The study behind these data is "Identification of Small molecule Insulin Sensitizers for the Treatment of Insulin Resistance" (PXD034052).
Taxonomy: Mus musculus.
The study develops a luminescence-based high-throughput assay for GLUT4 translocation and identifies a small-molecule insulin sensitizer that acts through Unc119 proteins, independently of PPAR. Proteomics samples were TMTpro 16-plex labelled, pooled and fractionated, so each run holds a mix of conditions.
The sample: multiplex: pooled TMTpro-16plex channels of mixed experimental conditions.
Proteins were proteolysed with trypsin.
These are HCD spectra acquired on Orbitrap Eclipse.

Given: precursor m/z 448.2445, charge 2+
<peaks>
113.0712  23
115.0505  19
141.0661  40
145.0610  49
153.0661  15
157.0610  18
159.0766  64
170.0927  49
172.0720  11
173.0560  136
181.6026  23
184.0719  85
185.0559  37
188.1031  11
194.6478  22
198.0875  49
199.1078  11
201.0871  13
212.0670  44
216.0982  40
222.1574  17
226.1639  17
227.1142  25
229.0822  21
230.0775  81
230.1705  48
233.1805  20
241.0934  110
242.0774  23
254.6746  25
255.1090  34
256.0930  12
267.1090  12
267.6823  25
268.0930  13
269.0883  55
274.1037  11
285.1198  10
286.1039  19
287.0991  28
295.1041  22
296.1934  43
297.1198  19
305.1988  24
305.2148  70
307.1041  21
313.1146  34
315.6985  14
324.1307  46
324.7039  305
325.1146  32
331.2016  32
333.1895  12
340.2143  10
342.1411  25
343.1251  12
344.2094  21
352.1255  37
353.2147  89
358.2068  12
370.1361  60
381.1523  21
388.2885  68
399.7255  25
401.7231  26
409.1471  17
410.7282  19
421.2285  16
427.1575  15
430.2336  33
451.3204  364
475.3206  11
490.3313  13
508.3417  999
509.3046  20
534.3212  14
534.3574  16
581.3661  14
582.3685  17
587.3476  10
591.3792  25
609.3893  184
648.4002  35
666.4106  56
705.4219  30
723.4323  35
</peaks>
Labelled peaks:
ion	m/z
y1 +K(tmtpro)	451.3204
y2 +G	508.3417
y3 +T	609.3893
y4 +G	666.4106
y5 +G	723.4323
b2 +GD	173.0560
b3 +G	230.0775
b4 +G	287.0991
y2-H2O	490.3313
y3-H2O	591.3792
y4-H2O	648.4002
y4-H2O(2+)	324.7039
y5-H2O	705.4219
y5-H2O(2+)	353.2147
y6-H2O(2+)	410.7282
b3-H2O	212.0670
b4-H2O	269.0883
b5-H2O	370.1361
b6-H2O	427.1575
a2	145.0610
internal-GG	115.0505
internal-GT-H2O	141.0661
internal-GT	159.0766
internal-GGT-H2O	198.0875
internal-GGT	216.0982
tag ion	305.2148
Suggested sequence: GDGGTGK(tmtpro)
Match confidence: 0.65
Also possible: GDGTGGK(tmtpro) [0.10]
The order of two neighbouring residues is in doubt.